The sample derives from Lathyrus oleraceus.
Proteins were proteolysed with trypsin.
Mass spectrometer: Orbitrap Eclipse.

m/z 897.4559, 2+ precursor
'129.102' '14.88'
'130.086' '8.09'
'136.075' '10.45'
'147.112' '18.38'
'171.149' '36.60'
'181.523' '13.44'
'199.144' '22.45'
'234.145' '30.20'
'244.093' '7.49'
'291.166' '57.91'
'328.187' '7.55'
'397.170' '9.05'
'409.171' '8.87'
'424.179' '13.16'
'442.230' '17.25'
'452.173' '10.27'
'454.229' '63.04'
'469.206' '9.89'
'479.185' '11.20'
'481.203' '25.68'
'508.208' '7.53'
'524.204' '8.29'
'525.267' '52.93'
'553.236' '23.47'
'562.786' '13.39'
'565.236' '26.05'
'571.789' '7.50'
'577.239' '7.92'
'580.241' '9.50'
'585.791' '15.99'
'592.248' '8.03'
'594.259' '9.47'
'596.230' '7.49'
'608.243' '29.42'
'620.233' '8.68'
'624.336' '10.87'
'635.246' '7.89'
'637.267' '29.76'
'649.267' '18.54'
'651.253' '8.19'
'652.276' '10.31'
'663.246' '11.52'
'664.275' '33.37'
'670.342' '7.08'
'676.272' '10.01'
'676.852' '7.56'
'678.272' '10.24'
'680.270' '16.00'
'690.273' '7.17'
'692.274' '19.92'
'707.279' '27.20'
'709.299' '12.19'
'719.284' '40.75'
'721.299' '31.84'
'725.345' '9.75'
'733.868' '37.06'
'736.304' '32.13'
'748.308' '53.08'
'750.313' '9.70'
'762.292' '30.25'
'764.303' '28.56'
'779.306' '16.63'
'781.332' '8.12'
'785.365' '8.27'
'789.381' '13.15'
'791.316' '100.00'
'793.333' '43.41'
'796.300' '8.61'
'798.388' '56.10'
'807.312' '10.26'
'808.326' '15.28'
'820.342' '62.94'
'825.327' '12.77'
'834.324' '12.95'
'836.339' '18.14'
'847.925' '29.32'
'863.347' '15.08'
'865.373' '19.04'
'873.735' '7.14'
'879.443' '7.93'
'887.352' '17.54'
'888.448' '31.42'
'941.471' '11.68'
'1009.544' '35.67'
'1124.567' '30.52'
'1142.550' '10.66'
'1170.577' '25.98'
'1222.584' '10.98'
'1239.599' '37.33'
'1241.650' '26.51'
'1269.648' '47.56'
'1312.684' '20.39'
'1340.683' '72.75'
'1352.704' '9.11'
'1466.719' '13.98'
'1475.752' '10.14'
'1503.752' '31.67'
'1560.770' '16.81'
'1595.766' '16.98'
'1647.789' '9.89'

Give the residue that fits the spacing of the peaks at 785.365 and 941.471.
Here the gap is 156.106, a match for arginine (R) with its residue mass of 156.101.

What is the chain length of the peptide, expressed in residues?
16 residues long.

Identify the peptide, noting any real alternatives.
  VVENIDDRTQVAYGSK: 99%

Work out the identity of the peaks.
mz,ion
147.112,y1
234.145,y2
291.166,y3
454.229,y4
525.267,y5
624.336,y6
1009.544,y9
1124.567,y10
562.786,y10++
1239.599,y11
676.852,y12++
1466.719,y13
733.868,y13++
1595.766,y14
798.388,y14++
847.925,y15++
199.144,b2
328.187,b3
442.230,b4
670.342,b6
785.365,b7
941.471,b8
1170.577,b10
585.791,b10++
1269.648,b11
1340.683,b12
1503.752,b13
1560.770,b14
1647.789,b15
129.102,y1-H2O
130.086,y1-NH3
1222.584,y11-NH3
725.345,y13-NH3++
789.381,y14-H2O++
171.149,a2
1241.650,a11
1312.684,a12
1475.752,a13
888.448,parent-H2O++
244.093,internal-EN
136.075,Y immonium

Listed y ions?
y1, y2, y3, y4, y5, y6, y9, y10, y11, y12, y13, y14 and y15.

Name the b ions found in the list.
b2, b3, b4, b6, b7, b8, b10, b11, b12, b13, b14 and b15.

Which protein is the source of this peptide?
Sedoheptulose-1,7-bisphosphatase, chloroplastic (KIW84_053711, A0A9D4WVP7, Pisum sativum), residues 346 to 361.

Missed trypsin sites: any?
Missed cleavage count: 1; located after R8.